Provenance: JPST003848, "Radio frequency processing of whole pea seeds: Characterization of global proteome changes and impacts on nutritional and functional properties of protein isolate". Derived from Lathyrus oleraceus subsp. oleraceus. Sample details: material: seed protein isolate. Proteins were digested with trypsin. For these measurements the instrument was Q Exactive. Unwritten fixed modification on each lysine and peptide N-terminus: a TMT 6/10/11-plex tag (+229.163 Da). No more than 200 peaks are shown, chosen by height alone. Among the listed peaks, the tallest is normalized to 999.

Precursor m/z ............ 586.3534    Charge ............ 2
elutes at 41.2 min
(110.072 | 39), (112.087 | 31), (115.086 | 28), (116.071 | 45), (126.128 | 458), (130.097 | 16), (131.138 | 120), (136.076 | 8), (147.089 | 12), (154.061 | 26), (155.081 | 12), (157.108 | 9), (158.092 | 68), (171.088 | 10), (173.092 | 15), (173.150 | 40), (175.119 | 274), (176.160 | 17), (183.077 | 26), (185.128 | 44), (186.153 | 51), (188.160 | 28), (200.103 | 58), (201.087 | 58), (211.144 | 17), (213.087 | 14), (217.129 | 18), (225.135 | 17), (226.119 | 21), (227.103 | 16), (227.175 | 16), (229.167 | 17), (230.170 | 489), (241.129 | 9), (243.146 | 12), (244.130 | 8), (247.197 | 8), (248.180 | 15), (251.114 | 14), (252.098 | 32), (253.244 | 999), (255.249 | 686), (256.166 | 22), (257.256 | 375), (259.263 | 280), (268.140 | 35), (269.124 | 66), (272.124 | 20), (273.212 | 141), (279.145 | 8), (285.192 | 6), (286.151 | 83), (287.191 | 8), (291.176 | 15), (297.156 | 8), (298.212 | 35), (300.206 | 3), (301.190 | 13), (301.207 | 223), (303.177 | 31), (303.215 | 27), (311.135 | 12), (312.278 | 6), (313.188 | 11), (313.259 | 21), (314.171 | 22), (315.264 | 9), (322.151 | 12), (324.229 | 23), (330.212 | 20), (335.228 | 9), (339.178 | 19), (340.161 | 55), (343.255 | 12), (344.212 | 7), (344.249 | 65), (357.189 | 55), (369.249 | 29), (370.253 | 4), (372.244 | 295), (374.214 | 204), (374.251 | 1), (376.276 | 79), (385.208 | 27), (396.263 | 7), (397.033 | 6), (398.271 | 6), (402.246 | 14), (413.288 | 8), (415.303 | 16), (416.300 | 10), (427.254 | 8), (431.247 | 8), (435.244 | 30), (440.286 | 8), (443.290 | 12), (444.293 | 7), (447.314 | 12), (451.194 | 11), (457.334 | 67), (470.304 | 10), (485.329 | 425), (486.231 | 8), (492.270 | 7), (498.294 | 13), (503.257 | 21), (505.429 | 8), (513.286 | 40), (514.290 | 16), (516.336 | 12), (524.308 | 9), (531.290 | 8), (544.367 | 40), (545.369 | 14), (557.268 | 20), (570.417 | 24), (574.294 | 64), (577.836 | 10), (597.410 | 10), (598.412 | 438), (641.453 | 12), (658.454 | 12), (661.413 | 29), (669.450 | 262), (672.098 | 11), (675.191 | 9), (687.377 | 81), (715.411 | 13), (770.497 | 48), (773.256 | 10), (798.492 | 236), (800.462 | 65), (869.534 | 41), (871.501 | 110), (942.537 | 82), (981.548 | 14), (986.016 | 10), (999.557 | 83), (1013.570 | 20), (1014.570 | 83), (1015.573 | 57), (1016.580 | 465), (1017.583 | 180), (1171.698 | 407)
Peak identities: y1 at 175.119 | y2 at 303.177 | y3 at 374.214 | y4 at 503.257 | y5 at 574.294 | y6 at 687.377 | y7 at 800.462 | y8 at 871.501 | b1 at 301.207 | b2 at 372.244 | b3 at 485.329 | b4 at 598.412 | b5 at 669.450 | b6 at 798.492 | b7 at 869.534 | y1-H2O at 157.108 | y1-NH3 at 158.092 | y2-NH3 at 286.151 | y3-NH3 at 357.189 | y4-NH3 at 486.231 | y5-NH3 at 557.268 | a1 at 273.212 | a2 at 344.249 | a3 at 457.334 | a4 at 570.417 | a5 at 641.453 | a6 at 770.497 | parent-NH3(2+) at 577.836 | parent at 1171.698 | int. AEA at 272.124 | int. ALL at 298.212 | int. LAE at 314.171 | int. ALLA at 369.249 | int. LAEA at 385.208 | int. LLAE at 427.254 | Imm-R-NH3 at 112.087 | whole tag at 230.170 | reporter at 126.128 | reporter at 131.138 | int. ALLA iso1 at 370.253
Suggested sequence: AALLAEAQR, probability 99%
Chemical formula: C48[13C]4H91N14[15N]O15
Error: -0.1 ppm
Share of listed intensity explained: 50%
Bond coverage: 8 of 8
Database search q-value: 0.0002
Protein match: 60S ribosomal protein L4 (KIW84_024256, A0A9D4YIW7)
Residues: 344-352
Precursor neutral mass: 1170.692 Da
Stretches of unproven order: none